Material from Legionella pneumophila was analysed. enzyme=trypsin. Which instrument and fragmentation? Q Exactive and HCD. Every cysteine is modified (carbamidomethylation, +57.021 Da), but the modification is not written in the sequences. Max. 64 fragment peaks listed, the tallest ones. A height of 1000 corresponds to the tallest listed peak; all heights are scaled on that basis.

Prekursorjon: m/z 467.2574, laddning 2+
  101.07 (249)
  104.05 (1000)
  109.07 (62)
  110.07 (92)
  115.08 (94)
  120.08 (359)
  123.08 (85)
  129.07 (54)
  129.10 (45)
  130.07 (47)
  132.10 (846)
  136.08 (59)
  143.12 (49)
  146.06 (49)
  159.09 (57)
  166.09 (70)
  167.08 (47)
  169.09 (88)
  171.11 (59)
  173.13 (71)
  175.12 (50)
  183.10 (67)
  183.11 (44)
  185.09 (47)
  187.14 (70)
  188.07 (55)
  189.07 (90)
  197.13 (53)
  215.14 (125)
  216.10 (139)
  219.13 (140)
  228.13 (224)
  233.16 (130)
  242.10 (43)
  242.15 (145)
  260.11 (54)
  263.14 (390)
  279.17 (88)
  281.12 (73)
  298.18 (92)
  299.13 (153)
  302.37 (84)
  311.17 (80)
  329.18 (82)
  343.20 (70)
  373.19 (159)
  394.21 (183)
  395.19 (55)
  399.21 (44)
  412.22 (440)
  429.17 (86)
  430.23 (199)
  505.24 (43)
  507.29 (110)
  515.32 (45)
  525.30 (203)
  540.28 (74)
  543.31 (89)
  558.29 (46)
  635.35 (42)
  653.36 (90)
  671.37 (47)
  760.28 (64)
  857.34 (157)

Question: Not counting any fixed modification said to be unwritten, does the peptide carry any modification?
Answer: Nope.

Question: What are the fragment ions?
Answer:
mz,ion
132.10,y1
263.14,y2
228.13,b2
329.18,b3
430.23,b4
543.31,b5
671.37,b6
373.19,y3-H2O
311.17,b3-H2O
412.22,b4-H2O
525.30,b5-H2O
653.36,b6-H2O
515.32,a5
187.14,internal TI-CO
197.13,internal TI-H2O
215.14,internal TI
216.10,internal NT
242.15,internal IQ
260.11,internal QM
343.20,internal TIQ
101.07,imm Q
104.05,imm M

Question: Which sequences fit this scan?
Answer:
1. INTTIQML [very high]